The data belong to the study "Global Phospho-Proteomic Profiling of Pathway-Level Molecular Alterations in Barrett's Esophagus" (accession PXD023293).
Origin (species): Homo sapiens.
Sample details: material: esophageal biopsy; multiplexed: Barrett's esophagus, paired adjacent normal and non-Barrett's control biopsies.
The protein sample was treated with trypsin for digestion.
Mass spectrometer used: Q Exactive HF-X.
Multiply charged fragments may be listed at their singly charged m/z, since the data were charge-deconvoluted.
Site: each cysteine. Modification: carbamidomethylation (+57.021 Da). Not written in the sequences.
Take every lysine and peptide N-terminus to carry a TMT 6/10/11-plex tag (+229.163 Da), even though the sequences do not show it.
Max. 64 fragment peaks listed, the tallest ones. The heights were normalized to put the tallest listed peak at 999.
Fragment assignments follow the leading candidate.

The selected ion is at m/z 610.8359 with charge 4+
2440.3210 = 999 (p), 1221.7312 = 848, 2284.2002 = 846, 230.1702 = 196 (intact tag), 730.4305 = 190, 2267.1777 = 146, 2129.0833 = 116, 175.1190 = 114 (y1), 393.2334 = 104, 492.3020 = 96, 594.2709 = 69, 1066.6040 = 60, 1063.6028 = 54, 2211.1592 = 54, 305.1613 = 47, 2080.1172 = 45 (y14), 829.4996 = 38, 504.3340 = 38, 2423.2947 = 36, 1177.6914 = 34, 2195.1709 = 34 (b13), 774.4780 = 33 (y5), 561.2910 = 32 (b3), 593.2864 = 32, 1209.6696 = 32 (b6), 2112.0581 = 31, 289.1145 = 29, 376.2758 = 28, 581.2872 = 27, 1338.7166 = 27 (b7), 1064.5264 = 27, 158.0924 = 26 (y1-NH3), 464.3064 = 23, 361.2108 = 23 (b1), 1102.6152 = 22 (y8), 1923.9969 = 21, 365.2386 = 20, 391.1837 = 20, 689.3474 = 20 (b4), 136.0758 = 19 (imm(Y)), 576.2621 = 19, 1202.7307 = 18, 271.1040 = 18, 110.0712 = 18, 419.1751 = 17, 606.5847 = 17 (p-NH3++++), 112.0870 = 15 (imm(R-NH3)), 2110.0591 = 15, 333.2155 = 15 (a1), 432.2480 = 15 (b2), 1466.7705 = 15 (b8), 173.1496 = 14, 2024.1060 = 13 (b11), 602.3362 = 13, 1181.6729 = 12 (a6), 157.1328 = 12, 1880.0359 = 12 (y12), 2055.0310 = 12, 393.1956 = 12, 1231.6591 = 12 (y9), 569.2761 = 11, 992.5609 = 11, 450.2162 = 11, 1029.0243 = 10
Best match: MAEQYKEQAEKGNAR (prob. 0.90)
Modified residues: only the fixed ones; Chemical formula: C96[13C]12H177N26[15N]3O32S; Calculated mass: 2439.3149 Da; Mass error: -0.2 ppm; Bonds covered: 11 of 14; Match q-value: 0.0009; Source protein: Myosin-11 (MYH11, P35749); Residues: 1864-1878; Neutral mass: 2439.314 Da